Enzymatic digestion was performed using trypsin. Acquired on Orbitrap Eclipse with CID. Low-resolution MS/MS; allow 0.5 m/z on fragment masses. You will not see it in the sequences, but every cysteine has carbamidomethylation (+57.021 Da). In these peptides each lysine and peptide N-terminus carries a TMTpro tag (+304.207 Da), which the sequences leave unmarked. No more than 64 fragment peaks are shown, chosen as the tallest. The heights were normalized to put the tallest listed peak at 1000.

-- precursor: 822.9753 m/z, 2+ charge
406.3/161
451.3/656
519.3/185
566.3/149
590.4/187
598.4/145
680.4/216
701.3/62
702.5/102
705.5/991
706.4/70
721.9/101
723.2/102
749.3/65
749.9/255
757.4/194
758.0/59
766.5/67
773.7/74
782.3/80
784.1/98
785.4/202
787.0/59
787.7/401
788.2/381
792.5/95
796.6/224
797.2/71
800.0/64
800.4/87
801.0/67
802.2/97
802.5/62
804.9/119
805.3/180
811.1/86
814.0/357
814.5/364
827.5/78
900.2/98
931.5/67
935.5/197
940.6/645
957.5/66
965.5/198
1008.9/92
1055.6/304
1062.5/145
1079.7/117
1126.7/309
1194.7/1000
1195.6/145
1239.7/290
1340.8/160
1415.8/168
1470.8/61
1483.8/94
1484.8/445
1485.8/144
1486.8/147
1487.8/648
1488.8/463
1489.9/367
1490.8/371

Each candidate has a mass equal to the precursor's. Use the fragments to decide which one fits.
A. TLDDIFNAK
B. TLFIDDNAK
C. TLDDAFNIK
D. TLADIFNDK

Option D: TLADIFNDK.

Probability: 0.99
Annotated peaks: 1194.7 (b8); 705.5 (b4); 451.3 (y1); 940.6 (y5); 814.0 (precursor-H2O 2+); 1126.7 (y7); 1055.6 (y6); 1239.7 (y8); 680.4 (y3); 965.5 (b6); 590.4 (b3); 519.3 (b2); 406.3 (b1); 566.3 (y2); 1195.6 (b8 isotope); 1079.7 (b7); 827.5 (y4); 706.4 (b4 isotope)